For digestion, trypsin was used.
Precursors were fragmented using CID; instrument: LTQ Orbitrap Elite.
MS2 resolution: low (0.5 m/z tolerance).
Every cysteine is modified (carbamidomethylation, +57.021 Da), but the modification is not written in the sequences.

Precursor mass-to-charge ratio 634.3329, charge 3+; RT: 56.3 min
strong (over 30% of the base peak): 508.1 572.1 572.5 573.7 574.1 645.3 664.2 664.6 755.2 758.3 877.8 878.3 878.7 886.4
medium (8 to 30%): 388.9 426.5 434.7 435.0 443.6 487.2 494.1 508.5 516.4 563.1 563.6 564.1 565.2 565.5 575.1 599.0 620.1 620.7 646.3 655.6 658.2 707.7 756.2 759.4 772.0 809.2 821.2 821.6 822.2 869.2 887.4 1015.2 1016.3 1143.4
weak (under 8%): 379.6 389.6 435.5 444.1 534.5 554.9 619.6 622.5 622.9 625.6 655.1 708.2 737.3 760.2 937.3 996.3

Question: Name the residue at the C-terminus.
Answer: It is lysine (K).

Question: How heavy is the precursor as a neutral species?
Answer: From (m/z − 1.00728) × 3 we get 1899.977 Da.

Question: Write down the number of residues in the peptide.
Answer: A total of 17 residues.

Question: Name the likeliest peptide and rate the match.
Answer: RPNSQGDPYQIASQVLK
Confidence in the match: 99%

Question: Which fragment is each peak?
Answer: 379.6 is y(7)++, 426.5 is b(8)++, 434.7 is y(8)-H2O++, 443.6 is y(8)++, 487.2 is y(4), 508.1 is b(9)++, 563.1 is b(10)-H2O++, 572.1 is b(10)++, 574.1 is y(5), 575.1 is y(5) iso1, 619.6 is b(11)-H2O++, 645.3 is y(6), 646.3 is y(6) iso1, 655.1 is b(12)-H2O++, 664.2 is b(12)++, 707.7 is b(13)++, 737.3 is b(7)-H2O, 755.2 is b(7), 756.2 is b(7) iso1, 758.3 is y(7), 759.4 is y(7) iso1, 772.0 is b(14)++, 821.2 is b(15)++, 877.8 is b(16)++, 886.4 is y(8), 887.4 is y(8) iso1, 1015.2 is b(9), 1016.3 is b(9) iso1, 1143.4 is b(10)

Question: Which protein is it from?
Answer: Glutamine synthetase (ELI03_15995, A0A4Q8Y1C5, Rhizobium leguminosarum), residues 315 to 331 (not unique: other genes encoding it, 3).

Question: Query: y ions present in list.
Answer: y4, y5, y6, y7 and y8.

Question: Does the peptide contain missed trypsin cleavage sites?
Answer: It has none.

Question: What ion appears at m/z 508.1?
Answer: m/z 508.1 is assigned as b(9)++, that is, the first 9 residues (RPNSQGDPY), charge 2+.